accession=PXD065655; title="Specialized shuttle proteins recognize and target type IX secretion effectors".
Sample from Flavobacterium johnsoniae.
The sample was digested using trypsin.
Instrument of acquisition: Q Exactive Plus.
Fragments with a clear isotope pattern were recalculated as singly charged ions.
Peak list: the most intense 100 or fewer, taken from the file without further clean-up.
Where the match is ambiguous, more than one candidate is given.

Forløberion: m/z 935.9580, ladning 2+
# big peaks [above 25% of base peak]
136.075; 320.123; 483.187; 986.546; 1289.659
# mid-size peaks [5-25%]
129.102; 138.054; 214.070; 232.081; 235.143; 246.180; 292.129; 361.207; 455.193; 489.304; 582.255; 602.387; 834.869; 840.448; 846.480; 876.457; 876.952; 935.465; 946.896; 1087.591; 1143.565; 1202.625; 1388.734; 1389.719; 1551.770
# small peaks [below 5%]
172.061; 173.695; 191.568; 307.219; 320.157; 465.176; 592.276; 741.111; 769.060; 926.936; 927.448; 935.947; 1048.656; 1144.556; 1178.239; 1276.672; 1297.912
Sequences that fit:
1. (+27.99)-QYYVSDTPTADIKDVK | probable
Modified residues: formylation on the N-terminus
Chemical formula: C83H127N19O30
Theoretical neutral mass: 1869.8996 Da
Error: +1.0 ppm
Backbone bonds with an ion: 10 of 15
Species: Flavobacterium johnsoniae
Precursor neutral mass: 1869.901 Da
Annotated peaks:
y2 +VK	246.180
y3 +D	361.207
y4 +K	489.304
y5 +I	602.387
y9	986.546
y10 +T	1087.591
y11 +D	1202.625
y12 +S	1289.659
y13 +V	1388.734
y14 +Y	1551.770
b2 +(+27.99)-QY	320.123
b3 +Y	483.187
b4 +V	582.255
y1-H2O	129.102
b3-H2O	465.176
a2	292.129
a3	455.193
parent-H2O 2+	926.936
Imm-Y	136.075